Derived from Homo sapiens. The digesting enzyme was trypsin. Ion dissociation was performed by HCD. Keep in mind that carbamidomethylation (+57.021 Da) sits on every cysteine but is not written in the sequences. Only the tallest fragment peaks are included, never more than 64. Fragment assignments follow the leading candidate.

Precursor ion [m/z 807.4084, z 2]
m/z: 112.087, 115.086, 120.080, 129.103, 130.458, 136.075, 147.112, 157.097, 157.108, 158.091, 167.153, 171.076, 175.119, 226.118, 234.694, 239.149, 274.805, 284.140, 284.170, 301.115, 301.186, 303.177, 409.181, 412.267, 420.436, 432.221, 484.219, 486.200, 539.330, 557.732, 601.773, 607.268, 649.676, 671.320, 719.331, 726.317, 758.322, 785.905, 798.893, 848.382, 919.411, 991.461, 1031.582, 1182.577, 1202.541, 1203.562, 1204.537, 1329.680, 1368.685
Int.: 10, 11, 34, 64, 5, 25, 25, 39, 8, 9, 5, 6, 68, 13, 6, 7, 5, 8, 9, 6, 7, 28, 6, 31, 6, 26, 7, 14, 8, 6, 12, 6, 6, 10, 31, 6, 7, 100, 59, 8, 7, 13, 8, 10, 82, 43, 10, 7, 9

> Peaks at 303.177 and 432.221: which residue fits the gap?
For a gap of 129.044, the match is glutamate (E), with residue mass 129.043.

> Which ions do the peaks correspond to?
112.09: imm(R-NH3) | 129.10: a1 | 157.10: b1 | 157.11: y1-H2O | 158.09: y1-NH3 | 175.12: y1 | 284.14: internal PW | 303.18: y3 | 412.27: b3 | 432.22: y4 | 484.22: internal PWAE | 601.77: y11++ | 719.33: y7 | 798.89: p-NH3++ | 919.41: y9 | 1202.54: y11

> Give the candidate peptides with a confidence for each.
[+43.0058]-IVRPWAEGTEEGAR
Estimated confidence: very strong, 99%

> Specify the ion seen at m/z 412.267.
That's b3 at m/z 412.267, in other words the first 3 residues (IVR), charge 1+.

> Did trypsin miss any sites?
Missed sites: 0.

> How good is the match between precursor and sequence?
Theoretical m/z 807.4052; mass error +4.0 ppm.

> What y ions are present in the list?
y1, y3, y4, y7, y9 and y11.